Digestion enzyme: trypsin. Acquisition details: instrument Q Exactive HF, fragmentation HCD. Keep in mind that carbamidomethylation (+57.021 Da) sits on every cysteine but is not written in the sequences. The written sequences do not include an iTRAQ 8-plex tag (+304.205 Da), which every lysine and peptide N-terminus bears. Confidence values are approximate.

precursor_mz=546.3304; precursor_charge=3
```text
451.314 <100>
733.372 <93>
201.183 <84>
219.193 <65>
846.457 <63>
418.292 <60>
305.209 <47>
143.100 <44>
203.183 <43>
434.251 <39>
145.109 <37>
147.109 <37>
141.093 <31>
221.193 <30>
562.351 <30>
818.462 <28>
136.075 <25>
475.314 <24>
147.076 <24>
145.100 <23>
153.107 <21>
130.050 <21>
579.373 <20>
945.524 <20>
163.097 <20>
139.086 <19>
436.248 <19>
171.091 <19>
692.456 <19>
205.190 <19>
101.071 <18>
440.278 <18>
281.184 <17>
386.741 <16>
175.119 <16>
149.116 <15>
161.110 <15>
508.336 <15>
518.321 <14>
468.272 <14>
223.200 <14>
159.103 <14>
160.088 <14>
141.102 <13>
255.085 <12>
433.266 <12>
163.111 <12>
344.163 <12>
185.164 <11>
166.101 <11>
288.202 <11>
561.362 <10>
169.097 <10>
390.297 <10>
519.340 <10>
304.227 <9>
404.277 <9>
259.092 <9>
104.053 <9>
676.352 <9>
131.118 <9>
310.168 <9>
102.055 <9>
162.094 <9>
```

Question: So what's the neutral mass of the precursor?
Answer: The neutral mass is 1635.969 Da, from (m/z − 1.00728) × 3.

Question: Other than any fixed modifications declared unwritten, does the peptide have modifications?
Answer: Nope.

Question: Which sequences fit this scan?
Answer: EQGGGLVLQK (very high, 99%)

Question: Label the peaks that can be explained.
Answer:
101.071 → imm(Q)
102.055 → imm(E)
305.209 → whole tag
434.251 → b1
451.314 → y1
561.362 → y2-H2O
562.351 → y2-NH3
579.373 → y2
676.352 → b4
692.456 → y3
733.372 → b5
818.462 → a6
846.457 → b6
945.524 → b7

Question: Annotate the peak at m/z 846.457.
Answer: m/z 846.457 is identified as b6, representing the first 6 residues (EQGGGL), charge 1+.

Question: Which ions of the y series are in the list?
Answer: y1, y2 and y3.

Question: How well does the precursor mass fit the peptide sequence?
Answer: Taking 546.3329 as the calculated m/z, the error equals -4.6 ppm.

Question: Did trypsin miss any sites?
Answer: No.